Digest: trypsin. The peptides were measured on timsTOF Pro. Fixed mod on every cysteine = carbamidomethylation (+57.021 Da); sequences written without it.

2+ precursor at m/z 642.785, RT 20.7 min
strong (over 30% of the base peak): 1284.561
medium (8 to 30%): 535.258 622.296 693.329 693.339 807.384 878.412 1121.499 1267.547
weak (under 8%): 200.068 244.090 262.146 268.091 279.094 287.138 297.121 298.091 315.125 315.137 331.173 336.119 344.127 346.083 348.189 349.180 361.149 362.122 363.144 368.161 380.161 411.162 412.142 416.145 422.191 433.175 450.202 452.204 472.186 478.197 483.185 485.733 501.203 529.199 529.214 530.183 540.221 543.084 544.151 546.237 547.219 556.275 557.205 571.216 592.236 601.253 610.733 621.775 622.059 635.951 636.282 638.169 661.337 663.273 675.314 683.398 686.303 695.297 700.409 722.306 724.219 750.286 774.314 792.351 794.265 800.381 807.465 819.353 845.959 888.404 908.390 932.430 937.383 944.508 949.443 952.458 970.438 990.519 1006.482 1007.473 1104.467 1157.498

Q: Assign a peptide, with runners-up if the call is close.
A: YN(deam)GAANASWSSR
Chance of being right: 0.99

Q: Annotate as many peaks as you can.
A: 349.180 y3 +SSR, 535.258 y4 +W, 622.296 y5 +S, 693.329 y6 +A, 807.384 y7 +N, 878.412 y8 +A, 949.443 y9 +A, 1006.482 y10 +G, 1121.499 y11 +N(deam), 279.094 b2 +YN(deam), 336.119 b3 +G, 478.197 b5 +AA, 592.236 b6 +N, 663.273 b7 +A, 331.173 y3-18, 675.314 y6-18, 932.430 y9-17, 1104.467 y11-17, 450.202 a5, 1284.561 precursor, 361.149 int SWS

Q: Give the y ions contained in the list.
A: y3, y4, y5, y6, y7, y8, y9, y10 and y11.

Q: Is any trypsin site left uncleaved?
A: No missed cleavages.

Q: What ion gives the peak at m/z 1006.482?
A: For m/z 1006.482, the assignment is y10: the last 10 residues (GAANASWSSR), charge 1+.